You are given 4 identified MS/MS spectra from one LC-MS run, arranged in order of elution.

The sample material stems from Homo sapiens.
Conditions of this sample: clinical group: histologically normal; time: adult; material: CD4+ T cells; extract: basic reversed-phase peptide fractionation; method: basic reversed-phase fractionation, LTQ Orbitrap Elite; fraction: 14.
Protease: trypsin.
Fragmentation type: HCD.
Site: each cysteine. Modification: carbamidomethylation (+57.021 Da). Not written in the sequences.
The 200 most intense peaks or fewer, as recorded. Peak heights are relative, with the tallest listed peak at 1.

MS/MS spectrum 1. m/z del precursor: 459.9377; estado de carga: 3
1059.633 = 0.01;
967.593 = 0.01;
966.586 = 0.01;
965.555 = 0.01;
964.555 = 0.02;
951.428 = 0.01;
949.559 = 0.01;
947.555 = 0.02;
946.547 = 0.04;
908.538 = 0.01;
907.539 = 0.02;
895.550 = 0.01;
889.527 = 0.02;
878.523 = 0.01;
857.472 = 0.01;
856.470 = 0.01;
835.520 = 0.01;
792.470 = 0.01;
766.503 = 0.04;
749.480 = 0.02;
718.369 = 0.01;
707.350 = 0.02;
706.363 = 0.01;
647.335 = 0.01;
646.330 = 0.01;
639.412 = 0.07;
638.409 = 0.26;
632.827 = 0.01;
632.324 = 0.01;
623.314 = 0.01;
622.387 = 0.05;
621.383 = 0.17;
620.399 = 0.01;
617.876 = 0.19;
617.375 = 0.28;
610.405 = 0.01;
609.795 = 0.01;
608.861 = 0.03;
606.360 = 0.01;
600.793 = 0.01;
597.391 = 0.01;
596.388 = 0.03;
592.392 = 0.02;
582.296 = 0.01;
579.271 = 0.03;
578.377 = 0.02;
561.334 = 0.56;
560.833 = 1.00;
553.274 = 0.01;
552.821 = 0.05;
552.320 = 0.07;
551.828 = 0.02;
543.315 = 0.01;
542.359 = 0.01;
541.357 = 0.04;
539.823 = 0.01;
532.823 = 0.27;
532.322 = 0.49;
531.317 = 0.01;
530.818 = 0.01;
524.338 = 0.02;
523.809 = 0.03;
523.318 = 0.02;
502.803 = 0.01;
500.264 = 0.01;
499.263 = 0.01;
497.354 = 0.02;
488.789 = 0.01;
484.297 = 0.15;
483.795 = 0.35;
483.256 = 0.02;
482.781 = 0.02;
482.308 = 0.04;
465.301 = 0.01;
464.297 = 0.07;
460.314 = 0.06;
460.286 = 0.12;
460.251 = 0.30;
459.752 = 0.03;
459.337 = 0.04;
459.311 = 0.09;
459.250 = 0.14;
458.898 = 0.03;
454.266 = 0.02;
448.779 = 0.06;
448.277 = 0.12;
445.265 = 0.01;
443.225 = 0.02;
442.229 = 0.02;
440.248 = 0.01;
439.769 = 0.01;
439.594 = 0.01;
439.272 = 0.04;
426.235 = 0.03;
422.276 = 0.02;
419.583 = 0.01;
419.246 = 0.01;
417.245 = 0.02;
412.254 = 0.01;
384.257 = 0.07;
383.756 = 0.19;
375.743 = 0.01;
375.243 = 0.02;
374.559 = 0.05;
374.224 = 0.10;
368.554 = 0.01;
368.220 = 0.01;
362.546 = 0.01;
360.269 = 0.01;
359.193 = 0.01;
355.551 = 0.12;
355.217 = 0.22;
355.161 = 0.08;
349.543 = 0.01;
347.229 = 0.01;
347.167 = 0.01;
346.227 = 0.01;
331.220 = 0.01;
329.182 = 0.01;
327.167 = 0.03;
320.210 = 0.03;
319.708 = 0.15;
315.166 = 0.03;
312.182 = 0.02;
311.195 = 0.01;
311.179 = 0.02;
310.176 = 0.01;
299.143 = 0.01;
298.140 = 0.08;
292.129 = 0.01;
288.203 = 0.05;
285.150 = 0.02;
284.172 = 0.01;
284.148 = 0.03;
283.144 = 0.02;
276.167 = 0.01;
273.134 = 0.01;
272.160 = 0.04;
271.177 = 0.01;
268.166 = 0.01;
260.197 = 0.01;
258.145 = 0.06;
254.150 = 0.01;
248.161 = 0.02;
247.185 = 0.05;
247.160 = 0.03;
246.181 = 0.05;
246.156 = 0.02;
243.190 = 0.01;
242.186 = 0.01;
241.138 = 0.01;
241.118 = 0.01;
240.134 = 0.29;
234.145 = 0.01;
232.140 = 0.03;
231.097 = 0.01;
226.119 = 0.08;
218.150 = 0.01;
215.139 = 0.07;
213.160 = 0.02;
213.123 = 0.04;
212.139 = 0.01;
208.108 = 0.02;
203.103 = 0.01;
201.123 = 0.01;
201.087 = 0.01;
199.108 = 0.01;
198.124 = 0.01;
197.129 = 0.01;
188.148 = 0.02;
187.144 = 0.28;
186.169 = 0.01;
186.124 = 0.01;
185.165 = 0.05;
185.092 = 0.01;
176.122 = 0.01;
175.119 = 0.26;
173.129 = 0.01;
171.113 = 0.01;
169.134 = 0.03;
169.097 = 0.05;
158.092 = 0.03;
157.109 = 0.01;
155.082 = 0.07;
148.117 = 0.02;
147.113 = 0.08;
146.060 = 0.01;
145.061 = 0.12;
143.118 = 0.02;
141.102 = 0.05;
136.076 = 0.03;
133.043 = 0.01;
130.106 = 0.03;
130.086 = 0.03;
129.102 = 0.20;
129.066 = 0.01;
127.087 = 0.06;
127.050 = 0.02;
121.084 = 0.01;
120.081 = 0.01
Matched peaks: 127.087 [internal GP-CO], 141.102 [internal PA-CO], 143.118 [internal LG-CO], 145.061 [b1], 155.082 [internal GP], 157.109 [y1-H2O], 158.092 [y1-NH3], 169.097 [internal PA], 171.113 [internal LG], 175.119 [y1], 176.122 [y1 13C], 201.087 [internal AE], 226.119 [internal GPA], 240.134 [b2-H2O], 241.138 [b2-H2O 13C], 258.145 [b2], 268.166 [internal LGP], 298.140 [internal PAE], 299.143 [internal PAE 13C], 311.195 [y5-NH3++], 315.166 [b3], 319.708 [y5++], 320.210 [y5++ 13C], 329.182 [internal AEK], 331.220 [y2], 355.161 [internal GPAE], 355.217 [y9+++], 355.551 [y9+++ 13C], 374.224 [y10+++], 374.559 [y10+++ 13C], 375.243 [y6-NH3++], 375.743 [y6-NH3++ 13C], 383.756 [y6++], 384.257 [y6++ 13C], 426.235 [internal PAEK], 439.272 [y7-H2O++], 439.769 [y7-H2O++ 13C], 448.277 [y7++], 448.779 [y7++ 13C], 454.266 [parent-NH3+++], 464.297 [internal PPLR], 465.301 [internal PPLR 13C], 483.256 [b5], 483.795 [y8++], 484.297 [y8++ 13C], 523.318 [y9-H2O++], 523.809 [y9-NH3++], 532.322 [y9++], 532.823 [y9++ 13C], 541.357 [y4], 542.359 [y4 13C], 551.828 [y10-H2O++], 552.320 [y10-NH3++], 552.821 [y10-NH3++ 13C], 560.833 [y10++], 561.334 [y10++ 13C], 608.861 [y11-NH3++], 617.375 [y11++], 617.876 [y11++ 13C], 621.383 [y5-NH3], 622.387 [y5-NH3 13C], 638.409 [y5], 639.412 [y5 13C], 749.480 [y6-NH3], 766.503 [y6], 878.523 [y7-NH3], 895.550 [y7], 949.559 [y8-NH3], 966.586 [y8], 967.593 [y8 13C]
What it could be:
#1 [+43.0058]-TLGPAEKPPLRR (99%)

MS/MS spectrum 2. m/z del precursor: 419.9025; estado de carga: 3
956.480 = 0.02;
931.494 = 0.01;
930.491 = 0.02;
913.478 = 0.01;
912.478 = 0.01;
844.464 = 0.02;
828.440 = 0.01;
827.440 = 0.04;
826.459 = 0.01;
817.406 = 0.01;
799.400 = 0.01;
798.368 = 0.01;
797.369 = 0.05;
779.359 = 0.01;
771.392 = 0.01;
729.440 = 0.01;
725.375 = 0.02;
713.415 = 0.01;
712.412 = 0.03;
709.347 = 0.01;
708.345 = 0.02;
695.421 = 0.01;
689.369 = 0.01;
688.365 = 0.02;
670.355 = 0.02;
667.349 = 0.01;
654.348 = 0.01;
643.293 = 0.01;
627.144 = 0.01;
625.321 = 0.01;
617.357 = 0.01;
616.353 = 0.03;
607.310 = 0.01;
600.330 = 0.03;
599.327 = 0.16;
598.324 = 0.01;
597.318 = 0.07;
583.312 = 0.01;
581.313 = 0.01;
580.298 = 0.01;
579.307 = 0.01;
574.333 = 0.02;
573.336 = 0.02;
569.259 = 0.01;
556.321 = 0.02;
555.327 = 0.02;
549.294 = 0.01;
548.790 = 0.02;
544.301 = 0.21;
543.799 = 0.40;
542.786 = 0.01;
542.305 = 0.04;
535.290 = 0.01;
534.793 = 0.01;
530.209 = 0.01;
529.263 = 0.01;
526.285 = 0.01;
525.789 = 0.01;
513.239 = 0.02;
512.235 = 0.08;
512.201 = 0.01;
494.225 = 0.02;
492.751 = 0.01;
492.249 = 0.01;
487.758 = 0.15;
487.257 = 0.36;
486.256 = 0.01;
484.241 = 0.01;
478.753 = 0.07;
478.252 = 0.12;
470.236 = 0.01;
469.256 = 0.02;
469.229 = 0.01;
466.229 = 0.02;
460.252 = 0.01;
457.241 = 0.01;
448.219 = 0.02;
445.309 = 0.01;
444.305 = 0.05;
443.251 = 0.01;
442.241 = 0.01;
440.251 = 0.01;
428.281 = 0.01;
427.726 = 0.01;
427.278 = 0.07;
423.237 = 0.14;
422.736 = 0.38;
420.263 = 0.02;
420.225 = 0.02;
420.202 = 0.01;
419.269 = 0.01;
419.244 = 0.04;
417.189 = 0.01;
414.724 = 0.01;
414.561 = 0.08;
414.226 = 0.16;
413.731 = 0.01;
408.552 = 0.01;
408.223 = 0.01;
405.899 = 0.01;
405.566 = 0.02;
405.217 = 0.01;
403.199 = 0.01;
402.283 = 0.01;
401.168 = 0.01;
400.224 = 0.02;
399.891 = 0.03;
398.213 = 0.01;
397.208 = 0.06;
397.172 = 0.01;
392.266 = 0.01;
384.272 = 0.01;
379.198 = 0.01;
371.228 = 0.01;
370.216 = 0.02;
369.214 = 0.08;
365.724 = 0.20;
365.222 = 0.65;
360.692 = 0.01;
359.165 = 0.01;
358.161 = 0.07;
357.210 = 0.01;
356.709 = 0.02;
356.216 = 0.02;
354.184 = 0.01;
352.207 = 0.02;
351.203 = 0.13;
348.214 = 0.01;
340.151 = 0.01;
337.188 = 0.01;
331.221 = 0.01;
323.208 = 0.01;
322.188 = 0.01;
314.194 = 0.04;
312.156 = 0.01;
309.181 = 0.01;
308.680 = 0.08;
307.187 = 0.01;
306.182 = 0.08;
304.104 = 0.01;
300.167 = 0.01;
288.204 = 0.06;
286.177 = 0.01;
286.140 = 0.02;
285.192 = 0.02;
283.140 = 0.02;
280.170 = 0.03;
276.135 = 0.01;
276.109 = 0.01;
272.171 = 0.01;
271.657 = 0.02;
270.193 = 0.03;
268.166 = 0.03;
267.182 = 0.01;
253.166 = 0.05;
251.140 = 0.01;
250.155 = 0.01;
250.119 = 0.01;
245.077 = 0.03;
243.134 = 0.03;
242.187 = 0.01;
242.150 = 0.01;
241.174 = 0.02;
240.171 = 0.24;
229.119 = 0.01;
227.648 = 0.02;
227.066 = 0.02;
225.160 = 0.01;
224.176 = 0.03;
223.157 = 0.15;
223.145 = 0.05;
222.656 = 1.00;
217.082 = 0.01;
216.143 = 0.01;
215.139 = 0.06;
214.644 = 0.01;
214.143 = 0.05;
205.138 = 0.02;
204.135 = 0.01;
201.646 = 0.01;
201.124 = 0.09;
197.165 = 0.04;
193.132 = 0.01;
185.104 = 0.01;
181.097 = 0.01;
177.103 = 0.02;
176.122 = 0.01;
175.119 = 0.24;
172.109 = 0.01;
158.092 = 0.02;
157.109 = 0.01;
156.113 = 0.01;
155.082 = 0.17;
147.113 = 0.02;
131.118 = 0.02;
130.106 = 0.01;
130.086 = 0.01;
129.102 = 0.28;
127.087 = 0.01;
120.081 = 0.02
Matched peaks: 157.109 [y1-H2O], 158.092 [y1-NH3], 172.109 [b1], 175.119 [y1], 176.122 [y1 13C], 201.124 [internal DL-CO], 214.143 [y3-NH3++], 214.644 [y3-NH3++ 13C], 215.139 [internal LE-CO], 216.143 [internal LE-CO 13C], 217.082 [internal ED-CO], 222.656 [y3++], 223.157 [y3++ 13C], 227.066 [internal ED-H2O], 229.119 [internal DL], 243.134 [internal LE], 245.077 [internal ED], 267.182 [b2-H2O], 268.166 [b2-NH3], 270.193 [internal LR], 271.657 [y4-NH3++], 280.170 [y4++], 285.192 [b2], 286.140 [internal DLG], 300.167 [y5-NH3++], 308.680 [y5++], 309.181 [y5++ 13C], 314.194 [y2-NH3], 331.221 [y2], 340.151 [internal LED-H2O], 356.216 [y6-H2O++], 356.709 [y6-NH3++], 357.210 [y6-NH3++ 13C], 358.161 [internal LED], 359.165 [internal LED 13C], 365.222 [y6++], 365.724 [y6++ 13C], 397.208 [b3-NH3], 398.213 [b3-NH3 13C], 401.168 [internal DLGD], 413.731 [y7-H2O++], 414.226 [parent-NH3+++], 414.561 [parent-NH3+++ 13C], 422.736 [y7++], 423.237 [y7++ 13C], 427.278 [y3-NH3], 428.281 [y3-NH3 13C], 442.241 [internal GDLR], 444.305 [y3], 445.309 [y3 13C], 478.252 [y8-H2O++], 478.753 [y8-H2O++ 13C], 487.257 [y8++], 487.758 [y8++ 13C], 512.235 [b4-NH3], 513.239 [b4-NH3 13C], 529.263 [b4], 534.793 [y9-H2O++], 535.290 [y9-NH3++], 542.305 [y4-NH3], 543.799 [y9++], 544.301 [y9++ 13C], 599.327 [y5-NH3], 600.330 [y5-NH3 13C], 616.353 [y5], 617.357 [y5 13C], 625.321 [b5-NH3], 712.412 [y6-NH3], 713.415 [y6-NH3 13C], 729.440 [y6], 797.369 [b7-NH3], 798.368 [b7-NH3 13C], 826.459 [y7-H2O], 827.440 [y7-NH3], 828.440 [y7-NH3 13C], 844.464 [y7], 956.480 [y8-NH3]
What it could be:
#1 [+43.0058]-KLEDLGDLRR (99%)

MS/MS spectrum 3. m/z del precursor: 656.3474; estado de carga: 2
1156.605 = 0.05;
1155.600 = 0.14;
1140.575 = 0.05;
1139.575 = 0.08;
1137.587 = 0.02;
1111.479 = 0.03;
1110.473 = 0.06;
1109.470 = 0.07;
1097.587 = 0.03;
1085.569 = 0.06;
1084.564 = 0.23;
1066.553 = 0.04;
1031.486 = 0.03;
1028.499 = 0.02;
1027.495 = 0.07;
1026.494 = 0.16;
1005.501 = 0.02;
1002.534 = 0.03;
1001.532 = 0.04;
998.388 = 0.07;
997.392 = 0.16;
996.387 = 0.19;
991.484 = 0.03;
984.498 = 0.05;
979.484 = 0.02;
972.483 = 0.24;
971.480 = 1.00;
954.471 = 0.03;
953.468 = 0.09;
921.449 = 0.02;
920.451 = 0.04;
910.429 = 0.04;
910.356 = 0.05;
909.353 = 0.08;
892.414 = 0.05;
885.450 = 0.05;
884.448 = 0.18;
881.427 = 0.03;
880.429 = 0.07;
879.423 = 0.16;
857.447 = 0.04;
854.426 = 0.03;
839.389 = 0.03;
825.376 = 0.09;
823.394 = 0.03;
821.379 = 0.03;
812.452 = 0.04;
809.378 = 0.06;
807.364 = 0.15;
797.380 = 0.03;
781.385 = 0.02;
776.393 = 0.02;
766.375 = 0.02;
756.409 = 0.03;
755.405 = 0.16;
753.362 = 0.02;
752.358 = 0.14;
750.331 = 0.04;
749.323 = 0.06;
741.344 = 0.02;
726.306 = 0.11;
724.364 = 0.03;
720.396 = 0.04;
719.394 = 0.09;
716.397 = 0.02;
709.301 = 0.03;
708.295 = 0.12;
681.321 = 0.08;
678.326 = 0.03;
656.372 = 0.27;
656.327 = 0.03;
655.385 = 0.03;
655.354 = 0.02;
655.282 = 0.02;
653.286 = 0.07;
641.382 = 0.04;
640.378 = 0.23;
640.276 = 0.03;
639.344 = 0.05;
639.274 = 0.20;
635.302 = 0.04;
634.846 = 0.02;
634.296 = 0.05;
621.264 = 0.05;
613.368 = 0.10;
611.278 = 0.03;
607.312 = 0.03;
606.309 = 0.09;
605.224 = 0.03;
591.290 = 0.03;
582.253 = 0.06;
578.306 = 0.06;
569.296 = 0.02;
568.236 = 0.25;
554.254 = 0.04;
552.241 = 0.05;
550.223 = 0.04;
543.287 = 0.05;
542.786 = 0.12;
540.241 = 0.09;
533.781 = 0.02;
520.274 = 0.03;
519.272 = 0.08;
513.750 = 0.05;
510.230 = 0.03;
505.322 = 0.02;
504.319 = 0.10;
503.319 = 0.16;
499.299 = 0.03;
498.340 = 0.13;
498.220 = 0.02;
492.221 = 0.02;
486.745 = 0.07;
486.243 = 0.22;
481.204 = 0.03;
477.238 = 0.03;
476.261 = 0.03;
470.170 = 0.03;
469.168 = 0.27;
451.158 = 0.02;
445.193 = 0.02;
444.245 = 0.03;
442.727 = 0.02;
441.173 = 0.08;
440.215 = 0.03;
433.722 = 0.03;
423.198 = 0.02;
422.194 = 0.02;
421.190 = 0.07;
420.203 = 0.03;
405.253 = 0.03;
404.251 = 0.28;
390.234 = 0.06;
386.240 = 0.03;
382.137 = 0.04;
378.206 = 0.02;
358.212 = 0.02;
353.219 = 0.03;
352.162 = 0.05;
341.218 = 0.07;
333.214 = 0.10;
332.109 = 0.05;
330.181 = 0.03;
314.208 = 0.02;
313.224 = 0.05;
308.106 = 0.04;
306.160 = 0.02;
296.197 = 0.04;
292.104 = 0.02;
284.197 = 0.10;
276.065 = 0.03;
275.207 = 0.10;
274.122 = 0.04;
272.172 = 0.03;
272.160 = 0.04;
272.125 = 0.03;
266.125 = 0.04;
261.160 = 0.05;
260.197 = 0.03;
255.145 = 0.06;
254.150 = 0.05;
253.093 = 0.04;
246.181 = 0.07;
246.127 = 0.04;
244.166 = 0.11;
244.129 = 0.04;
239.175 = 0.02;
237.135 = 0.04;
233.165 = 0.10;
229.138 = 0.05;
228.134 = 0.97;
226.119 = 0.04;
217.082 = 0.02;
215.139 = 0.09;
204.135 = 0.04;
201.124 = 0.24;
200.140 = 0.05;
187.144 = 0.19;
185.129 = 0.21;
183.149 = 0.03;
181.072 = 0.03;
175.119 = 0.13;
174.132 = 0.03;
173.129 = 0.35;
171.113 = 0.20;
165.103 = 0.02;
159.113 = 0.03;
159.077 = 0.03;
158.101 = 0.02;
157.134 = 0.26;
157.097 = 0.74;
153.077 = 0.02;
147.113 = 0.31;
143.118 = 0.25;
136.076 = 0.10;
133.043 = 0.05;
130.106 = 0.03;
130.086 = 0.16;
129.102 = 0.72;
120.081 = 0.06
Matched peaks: 129.102 [a1], 130.086 [y1-NH3], 130.106 [a1 13C], 143.118 [internal VA-CO], 147.113 [y1], 157.097 [b1], 157.134 [internal AI-CO], 158.101 [b1 13C], 159.077 [internal AS], 171.113 [internal VA], 173.129 [internal IS-CO], 174.132 [internal IS-CO 13C], 185.129 [internal AI], 200.140 [a2], 201.124 [internal IS], 217.082 [internal SE], 228.134 [b2], 229.138 [b2 13C], 237.135 [internal HV], 246.181 [y2], 253.093 [internal DH], 254.150 [internal AIS-H2O], 272.160 [internal AIS], 313.224 [a3], 332.109 [internal SED], 333.214 [y3], 341.218 [b3], 352.162 [internal DHV], 378.206 [y7++], 382.137 [internal EDH], 386.240 [y4-H2O], 404.251 [y4], 405.253 [y4 13C], 423.198 [internal DHVA], 433.722 [y8-H2O++], 442.727 [y8++], 445.193 [internal ISED], 469.168 [internal SEDH], 470.170 [internal SEDH 13C], 477.238 [y9-H2O++], 481.204 [internal EDHV], 486.243 [y9++], 486.745 [y9++ 13C], 503.319 [y5], 504.319 [y5 13C], 505.322 [y5 13C2], 533.781 [y10-H2O++], 542.786 [y10++], 543.287 [y10++ 13C], 569.296 [y11-H2O++], 578.306 [y11++], 640.378 [y6], 641.382 [y6 13C], 755.405 [y7], 756.409 [y7 13C], 781.385 [a7], 809.378 [b7], 884.448 [y8], 885.450 [y8 13C], 953.468 [y9-H2O], 954.471 [y9-H2O 13C], 971.480 [y9], 972.483 [y9 13C], 979.484 [b9], 1066.553 [y10-H2O], 1084.564 [y10], 1085.569 [y10 13C], 1137.587 [y11-H2O], 1155.600 [y11], 1156.605 [y11 13C]
What it could be:
#1 [+43.0058]-LAISEDHVASVK (99%)

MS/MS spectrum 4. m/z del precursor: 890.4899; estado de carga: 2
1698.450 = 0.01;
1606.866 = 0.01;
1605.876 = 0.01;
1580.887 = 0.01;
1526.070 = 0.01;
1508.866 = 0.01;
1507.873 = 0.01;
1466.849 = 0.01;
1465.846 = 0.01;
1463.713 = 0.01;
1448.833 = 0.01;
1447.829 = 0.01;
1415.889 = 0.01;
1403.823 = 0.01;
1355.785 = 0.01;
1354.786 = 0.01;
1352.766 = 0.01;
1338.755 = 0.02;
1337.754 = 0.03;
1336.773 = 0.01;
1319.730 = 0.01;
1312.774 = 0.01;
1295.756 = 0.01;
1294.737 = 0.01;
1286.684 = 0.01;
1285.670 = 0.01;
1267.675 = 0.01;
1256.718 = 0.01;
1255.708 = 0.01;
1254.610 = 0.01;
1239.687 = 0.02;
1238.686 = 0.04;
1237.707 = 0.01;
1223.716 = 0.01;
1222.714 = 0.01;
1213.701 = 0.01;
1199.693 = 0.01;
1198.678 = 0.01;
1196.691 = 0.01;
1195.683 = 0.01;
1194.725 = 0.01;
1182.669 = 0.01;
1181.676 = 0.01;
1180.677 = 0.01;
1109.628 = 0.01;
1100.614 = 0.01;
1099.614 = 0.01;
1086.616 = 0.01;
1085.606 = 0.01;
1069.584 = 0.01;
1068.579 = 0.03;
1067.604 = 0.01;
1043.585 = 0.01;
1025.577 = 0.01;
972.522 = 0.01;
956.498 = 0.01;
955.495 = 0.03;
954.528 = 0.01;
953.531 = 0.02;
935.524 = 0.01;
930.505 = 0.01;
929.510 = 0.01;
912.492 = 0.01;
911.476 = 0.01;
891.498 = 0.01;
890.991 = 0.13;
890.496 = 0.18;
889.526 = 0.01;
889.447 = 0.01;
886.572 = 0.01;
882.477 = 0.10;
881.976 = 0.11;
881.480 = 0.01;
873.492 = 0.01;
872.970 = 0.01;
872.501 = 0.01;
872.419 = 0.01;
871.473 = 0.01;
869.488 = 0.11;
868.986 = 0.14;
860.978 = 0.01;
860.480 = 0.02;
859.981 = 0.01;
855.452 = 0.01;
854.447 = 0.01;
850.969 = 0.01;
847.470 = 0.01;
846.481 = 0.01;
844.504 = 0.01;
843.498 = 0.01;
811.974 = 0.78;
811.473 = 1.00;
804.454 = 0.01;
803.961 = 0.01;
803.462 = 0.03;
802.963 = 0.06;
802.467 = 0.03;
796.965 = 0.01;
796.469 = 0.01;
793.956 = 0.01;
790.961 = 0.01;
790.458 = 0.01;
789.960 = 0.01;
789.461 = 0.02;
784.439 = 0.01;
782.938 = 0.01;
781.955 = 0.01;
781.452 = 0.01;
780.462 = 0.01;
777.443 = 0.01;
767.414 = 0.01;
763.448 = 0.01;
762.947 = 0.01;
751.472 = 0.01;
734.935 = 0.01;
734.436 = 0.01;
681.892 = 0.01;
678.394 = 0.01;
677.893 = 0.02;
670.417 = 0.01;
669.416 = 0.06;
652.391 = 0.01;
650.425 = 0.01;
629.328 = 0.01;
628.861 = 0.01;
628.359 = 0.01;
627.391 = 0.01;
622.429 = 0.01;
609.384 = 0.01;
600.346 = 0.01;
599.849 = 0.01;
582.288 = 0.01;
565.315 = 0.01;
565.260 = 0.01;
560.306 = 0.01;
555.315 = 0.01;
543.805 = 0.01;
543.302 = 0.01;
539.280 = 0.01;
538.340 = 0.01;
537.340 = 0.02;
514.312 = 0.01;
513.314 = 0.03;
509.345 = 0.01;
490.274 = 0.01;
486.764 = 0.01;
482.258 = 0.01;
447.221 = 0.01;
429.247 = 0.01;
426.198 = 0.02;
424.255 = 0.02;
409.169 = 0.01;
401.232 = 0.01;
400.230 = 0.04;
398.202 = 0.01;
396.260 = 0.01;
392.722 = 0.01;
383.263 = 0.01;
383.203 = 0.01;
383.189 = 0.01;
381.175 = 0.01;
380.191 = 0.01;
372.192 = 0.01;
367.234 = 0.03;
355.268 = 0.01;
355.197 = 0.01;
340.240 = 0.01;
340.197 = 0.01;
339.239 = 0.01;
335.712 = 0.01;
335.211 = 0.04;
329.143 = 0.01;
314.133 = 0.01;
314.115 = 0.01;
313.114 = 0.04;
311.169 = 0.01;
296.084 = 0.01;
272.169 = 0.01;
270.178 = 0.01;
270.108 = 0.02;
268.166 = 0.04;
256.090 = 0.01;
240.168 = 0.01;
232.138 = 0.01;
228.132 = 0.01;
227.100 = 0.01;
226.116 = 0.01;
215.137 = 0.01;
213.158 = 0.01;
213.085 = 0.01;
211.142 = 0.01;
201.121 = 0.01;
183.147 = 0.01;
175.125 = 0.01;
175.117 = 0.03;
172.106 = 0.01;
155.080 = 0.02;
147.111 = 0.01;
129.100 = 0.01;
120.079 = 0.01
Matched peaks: 155.080 [internal PG], 175.117 [y1], 183.147 [internal LP-CO], 211.142 [internal LP], 213.158 [internal IV], 215.137 [internal LT], 226.116 [internal PAG], 232.138 [y2], 256.090 [b2], 268.166 [internal PGI], 313.114 [b3], 314.115 [b3 13C], 367.234 [internal PGIV], 383.203 [y4-NH3], 383.263 [internal IVGL], 398.202 [a4], 400.230 [y4], 401.232 [y4 13C], 424.255 [internal PGIVG], 426.198 [b4], 486.764 [y9++], 513.314 [y5], 537.340 [internal PGIVGL], 538.340 [internal PGIVGL 13C], 543.302 [y10++], 543.805 [y10++ 13C], 582.288 [b6], 599.849 [y11++], 600.346 [y11++ 13C], 628.359 [y12++], 628.861 [y12++ 13C], 652.391 [y6-NH3], 669.416 [y6], 670.417 [y6 13C], 677.893 [y13++], 678.394 [y13++ 13C], 734.436 [y14++], 734.935 [y14++ 13C], 762.947 [y15++], 763.448 [y15++ 13C], 767.414 [y7-NH3], 784.439 [y7], 802.467 [y16-H2O++], 802.963 [y16-NH3++], 803.462 [y16-NH3++ 13C], 803.961 [y16-NH3++ 13C2], 811.473 [y16++], 811.974 [y16++ 13C], 854.447 [y8-NH3], 855.452 [y8-NH3 13C], 871.473 [y8], 881.480 [parent-H2O++], 881.976 [parent-NH3++], 882.477 [parent-NH3++ 13C], 955.495 [y9-NH3], 956.498 [y9-NH3 13C], 972.522 [y9], 1067.604 [y10-H2O], 1068.579 [y10-NH3], 1069.584 [y10-NH3 13C], 1085.606 [y10], 1086.616 [y10 13C], 1180.677 [y11-H2O], 1237.707 [y12-H2O], 1238.686 [y12-NH3], 1239.687 [y12-NH3 13C], 1255.708 [y12], 1256.718 [y12 13C], 1267.675 [b12], 1336.773 [y13-H2O], 1337.754 [y13-NH3], 1338.755 [y13-NH3 13C], 1354.786 [y13], 1355.785 [y13 13C]
What it could be:
#1 [+43.0058]-DPGIVGLLTSDRLPAGR (99%)